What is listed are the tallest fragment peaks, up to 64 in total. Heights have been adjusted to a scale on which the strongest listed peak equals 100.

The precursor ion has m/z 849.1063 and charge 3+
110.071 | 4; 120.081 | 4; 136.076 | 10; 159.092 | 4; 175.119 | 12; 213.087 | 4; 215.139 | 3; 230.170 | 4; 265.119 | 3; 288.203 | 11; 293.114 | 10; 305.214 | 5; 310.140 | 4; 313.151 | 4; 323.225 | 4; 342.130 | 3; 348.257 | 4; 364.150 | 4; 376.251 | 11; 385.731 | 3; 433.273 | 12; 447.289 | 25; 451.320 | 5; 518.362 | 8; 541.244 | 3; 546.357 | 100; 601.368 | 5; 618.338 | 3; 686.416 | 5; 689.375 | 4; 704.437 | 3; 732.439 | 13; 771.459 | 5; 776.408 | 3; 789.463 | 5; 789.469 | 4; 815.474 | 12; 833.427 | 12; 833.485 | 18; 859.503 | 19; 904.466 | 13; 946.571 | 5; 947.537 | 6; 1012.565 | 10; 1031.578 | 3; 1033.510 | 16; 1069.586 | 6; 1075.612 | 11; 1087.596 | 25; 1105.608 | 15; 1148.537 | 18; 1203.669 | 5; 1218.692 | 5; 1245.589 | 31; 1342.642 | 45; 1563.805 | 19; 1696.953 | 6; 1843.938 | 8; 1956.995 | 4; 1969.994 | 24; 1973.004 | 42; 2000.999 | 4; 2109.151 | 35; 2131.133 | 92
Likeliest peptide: (tmtpro)-QIWTLEQPPDEAGSAAVC(cam)LR, secure, 99%
Chemical formula: C105[13C]7H178N28[15N]2O35S
Calculated mass: 2544.2967 Da
Share of listed intensity explained: 46%
Bond coverage: 17 of 19
Protein match: Fascin (Fscn1, P85845)
Position in protein: 44-63
Protein's organism: Rattus norvegicus
Precursor neutral mass: 2544.297 Da
Stretches of unproven order: A16-C18
Identified fragments:
  546.357 b2
  1342.642 y13
  1245.589 y12
  833.485 b4
  1148.537 y11
  1033.510 y10
  904.466 y9
  732.439 b3
  433.273 b1
  815.474 b4-H2O
  175.119 y1
  833.427 y8
  288.203 y2
  1075.612 b6
  518.362 a2
  305.214 intact tag
  1203.669 b7
  946.571 b5
  213.087 internal PD
  689.375 y6
  159.092 imm. W
  310.140 internal PPD
  704.437 a3
  342.130 internal PDE
  215.139 internal TL
  776.408 y7
  618.338 y5

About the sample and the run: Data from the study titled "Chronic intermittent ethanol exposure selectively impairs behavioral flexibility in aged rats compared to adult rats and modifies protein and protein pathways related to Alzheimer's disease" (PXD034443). The sample comes from Rattus norvegicus. Sample details: material: hippocampus; time: aged (70 weeks old at start); tmt mix: ethanol gavage and water gavage rats; fraction: 24. Enzymatic digestion was performed using trypsin. Spectrometer: Q Exactive HF.